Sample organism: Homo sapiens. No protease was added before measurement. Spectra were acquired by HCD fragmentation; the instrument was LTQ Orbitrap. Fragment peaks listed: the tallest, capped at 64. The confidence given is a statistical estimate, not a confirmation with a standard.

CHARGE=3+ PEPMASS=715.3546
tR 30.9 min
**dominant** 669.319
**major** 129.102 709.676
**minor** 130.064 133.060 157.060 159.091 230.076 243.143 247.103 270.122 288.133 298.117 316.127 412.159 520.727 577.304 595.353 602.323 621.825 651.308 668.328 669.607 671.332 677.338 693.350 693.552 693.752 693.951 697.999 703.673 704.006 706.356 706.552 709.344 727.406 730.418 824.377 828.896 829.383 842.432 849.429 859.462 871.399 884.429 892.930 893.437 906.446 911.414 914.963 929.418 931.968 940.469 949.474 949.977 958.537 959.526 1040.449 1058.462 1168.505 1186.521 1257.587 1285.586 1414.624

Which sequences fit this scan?
- EWNQRQSEQVEKNKINN, probability 0.99

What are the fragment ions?
133.060: y1; 247.103: y2; 602.323: y5; 730.418: y6; 859.462: y7; 958.537: y8; 914.963: y15(2+); 316.127: b2; 929.418: b7; 1058.462: b8; 1186.521: b9; 1285.586: b10; 1414.624: b11; 828.896: b13(2+); 892.930: b14(2+); 949.474: b15(2+); 230.076: y2-NH3; 842.432: y7-NH3; 849.429: y14-NH3(2+); 906.446: y15-NH3(2+); 298.117: b2-H2O; 412.159: b3-H2O; 824.377: b6-H2O; 911.414: b7-H2O; 1040.449: b8-H2O; 520.727: b8-H2O(2+); 1168.505: b9-H2O; 884.429: b14-NH3(2+); 940.469: b15-H2O(2+); 288.133: a2; 1257.587: a10; 709.344: precursor-H2O(3+); 709.676: precursor-NH3(3+); 243.143: int(KN); 159.091: imm(W); 893.437: b14(2+) M+1; 949.977: b15(2+) M+1

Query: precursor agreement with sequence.
The theoretical value, m/z 715.3542, yields a relative error of +0.6 ppm.

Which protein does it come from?
Clathrin light chain B (CLTB, P09497), residues 138 to 154.

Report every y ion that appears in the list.
y1, y2, y5, y6, y7, y8 and y15.